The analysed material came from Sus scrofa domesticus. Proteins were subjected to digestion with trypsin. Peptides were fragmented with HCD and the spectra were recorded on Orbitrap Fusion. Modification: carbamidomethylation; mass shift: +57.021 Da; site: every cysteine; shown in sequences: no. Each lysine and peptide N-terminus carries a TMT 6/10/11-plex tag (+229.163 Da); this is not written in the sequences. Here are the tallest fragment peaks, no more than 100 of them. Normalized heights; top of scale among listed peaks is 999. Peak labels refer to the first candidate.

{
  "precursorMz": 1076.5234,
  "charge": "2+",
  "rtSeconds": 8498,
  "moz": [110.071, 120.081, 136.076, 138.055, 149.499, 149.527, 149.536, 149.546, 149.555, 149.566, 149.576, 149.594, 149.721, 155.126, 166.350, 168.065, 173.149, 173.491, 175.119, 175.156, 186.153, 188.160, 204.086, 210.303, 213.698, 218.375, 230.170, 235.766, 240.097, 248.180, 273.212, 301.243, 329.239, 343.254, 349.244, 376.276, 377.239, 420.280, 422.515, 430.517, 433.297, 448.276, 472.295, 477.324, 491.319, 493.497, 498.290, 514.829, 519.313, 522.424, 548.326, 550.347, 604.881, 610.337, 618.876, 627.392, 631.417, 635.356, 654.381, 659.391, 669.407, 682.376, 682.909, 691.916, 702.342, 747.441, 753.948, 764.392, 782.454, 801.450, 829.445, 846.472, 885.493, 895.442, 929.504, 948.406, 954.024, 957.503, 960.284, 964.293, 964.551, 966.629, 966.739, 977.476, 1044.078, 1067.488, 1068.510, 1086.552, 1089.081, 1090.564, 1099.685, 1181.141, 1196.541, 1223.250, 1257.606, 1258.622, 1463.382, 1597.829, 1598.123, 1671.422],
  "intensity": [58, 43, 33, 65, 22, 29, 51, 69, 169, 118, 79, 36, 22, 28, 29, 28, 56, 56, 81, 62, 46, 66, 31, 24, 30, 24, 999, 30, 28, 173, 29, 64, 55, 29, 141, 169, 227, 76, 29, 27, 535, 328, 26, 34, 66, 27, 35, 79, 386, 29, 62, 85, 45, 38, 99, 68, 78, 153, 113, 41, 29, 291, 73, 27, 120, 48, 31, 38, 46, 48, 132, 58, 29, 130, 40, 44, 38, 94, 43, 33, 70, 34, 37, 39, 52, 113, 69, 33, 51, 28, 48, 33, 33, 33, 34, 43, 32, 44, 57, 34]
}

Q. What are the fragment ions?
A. 376.276: y1+ +K, 433.297: y2+ +G, 548.326: y3+ +N[Deamidated], 635.356: y4+ +S, 764.392: y5+ +E, 895.442: y6+ +M, 1067.488: y8+ +GD, 377.239: b1+ +F, 448.276: b2+ +A, 519.313: b3+ +A, 682.376: b4+ +Y, 829.445: b5+ +F, 957.503: b6+ +Q, 1257.606: b9+ +QGD, 349.244: a1+, 420.280: a2+, 491.319: a3+, 654.381: a4+, 801.450: a5+, 929.504: a6+, 120.081: immonium F, 136.076: immonium Y, 230.170: intact tag

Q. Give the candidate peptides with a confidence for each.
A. FAAYFQQGDMESN[Deamidated]GK
Assignment confidence: firm, 99%